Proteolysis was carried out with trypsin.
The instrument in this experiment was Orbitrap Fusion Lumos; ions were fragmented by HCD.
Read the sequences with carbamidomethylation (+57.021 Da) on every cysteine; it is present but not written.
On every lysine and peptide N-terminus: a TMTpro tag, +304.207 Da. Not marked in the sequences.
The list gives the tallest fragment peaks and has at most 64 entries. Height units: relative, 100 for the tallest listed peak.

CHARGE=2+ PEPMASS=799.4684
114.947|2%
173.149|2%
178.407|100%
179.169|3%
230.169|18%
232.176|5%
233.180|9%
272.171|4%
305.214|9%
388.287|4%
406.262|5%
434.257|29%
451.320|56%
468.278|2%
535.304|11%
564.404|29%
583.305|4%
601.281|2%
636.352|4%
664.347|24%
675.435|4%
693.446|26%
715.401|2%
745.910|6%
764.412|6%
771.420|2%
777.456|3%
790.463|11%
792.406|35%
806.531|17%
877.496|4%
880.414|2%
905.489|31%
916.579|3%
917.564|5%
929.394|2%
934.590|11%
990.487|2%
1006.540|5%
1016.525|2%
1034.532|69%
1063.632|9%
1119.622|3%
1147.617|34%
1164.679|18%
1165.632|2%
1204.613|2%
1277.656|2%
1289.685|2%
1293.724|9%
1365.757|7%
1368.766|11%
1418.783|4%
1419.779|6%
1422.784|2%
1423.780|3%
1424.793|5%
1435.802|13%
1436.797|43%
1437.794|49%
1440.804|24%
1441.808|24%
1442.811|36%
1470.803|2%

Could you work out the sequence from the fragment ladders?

Neutral precursor mass: 1596.922 Da, from m/z 799.4684 at charge 2+.

y series, C-terminal end first, starting from the mass of water plus a proton (19.018):
y1 451.320: +432.302 = K(+304.21)
y2 564.404: +113.084 = L/I
y3 693.446: +129.042 = E
y4 806.531: +113.085 = L/I
y5 934.590: +128.059 = Q
y6 1063.632: +129.042 = E
y7 1164.679: +101.047 = T
From the final y ion to the whole peptide (MH+): 433.25 = E with the terminal +304.21

b ions read from the N-terminal end; the starting point is a proton (1.007):
b1 434.257: +433.250 = E with the terminal +304.21
b2 535.304: +101.047 = T
b3 664.347: +129.043 = E
b4 792.406: +128.059 = Q
b5 905.489: +113.083 = L/I
b6 1034.532: +129.043 = E
b7 1147.617: +113.085 = L/I
MH+ minus water minus the last b ion: 432.30 = K(+304.21)

We match the spectrum to ETEQLEIK, calculated mass 1596.922 Da. The ladders do not distinguish L from I.

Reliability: secure
What each peak is:
  305.214 tag ion
  406.262 a1+
  434.257 b1+
  451.320 y1+
  535.304 b2+
  564.404 y2+
  636.352 a3+
  664.347 b3+
  675.435 y3-H2O+
  693.446 y3+
  764.412 a4+
  790.463 precursor-H2O++
  792.406 b4+
  806.531 y4+
  877.496 a5+
  905.489 b5+
  916.579 y5-H2O+
  917.564 y5-NH3+
  934.590 y5+
  1006.540 a6+
  1016.525 b6-H2O+
  1034.532 b6+
  1063.632 y6+
  1119.622 a7+
  1147.617 b7+
  1164.679 y7+